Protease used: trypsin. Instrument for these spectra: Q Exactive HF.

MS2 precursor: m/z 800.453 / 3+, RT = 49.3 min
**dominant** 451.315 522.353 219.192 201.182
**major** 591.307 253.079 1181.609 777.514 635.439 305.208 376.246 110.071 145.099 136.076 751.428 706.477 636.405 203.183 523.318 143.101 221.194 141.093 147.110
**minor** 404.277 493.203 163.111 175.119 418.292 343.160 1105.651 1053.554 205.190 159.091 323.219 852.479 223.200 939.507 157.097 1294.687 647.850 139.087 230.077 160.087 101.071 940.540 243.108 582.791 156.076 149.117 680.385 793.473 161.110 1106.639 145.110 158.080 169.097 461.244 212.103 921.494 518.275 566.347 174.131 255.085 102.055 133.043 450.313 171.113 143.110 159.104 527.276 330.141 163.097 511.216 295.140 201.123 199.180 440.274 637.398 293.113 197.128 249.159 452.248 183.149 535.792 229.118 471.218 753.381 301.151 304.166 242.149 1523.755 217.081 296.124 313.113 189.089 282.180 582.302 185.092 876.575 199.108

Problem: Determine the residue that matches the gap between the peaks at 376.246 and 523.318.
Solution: The difference is 147.072, which corresponds to phenylalanine (F), residue mass 147.068.

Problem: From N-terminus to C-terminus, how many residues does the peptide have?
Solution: 18 amino acid residues.

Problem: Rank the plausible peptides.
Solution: [+304.2054]-AFLDTSNQIGGDVAAIAK[+304.2054]
Assignment confidence: 99%

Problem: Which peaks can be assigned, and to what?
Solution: 451.315 [y1], 522.353 [y2], 635.439 [y3], 706.477 [y4], 777.514 [y5], 876.575 [y6], 1105.651 [y9], 376.246 [b1], 523.318 [b2], 636.405 [b3], 751.428 [b4], 852.479 [b5], 939.507 [b6], 1053.554 [b7], 1181.609 [b8], 1294.687 [b9], 1523.755 [b12], 921.494 [b6-H2O], 230.077 [internal GGD], 242.149 [internal VAA], 330.141 [internal SNQ], 343.160 [internal IGGD], 101.071 [Q immonium]

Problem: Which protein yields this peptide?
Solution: Adenylyl cyclase-associated protein (C7M84_004819, A0A3R7PMB6), residues 110 to 127.

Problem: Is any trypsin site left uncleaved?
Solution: The peptide contains none.

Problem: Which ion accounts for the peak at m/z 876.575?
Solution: The peak at m/z 876.575 is y6: the last 6 residues (VAAIAK), charge 1+.

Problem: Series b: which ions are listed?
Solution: b1, b2, b3, b4, b5, b6, b7, b8, b9 and b12.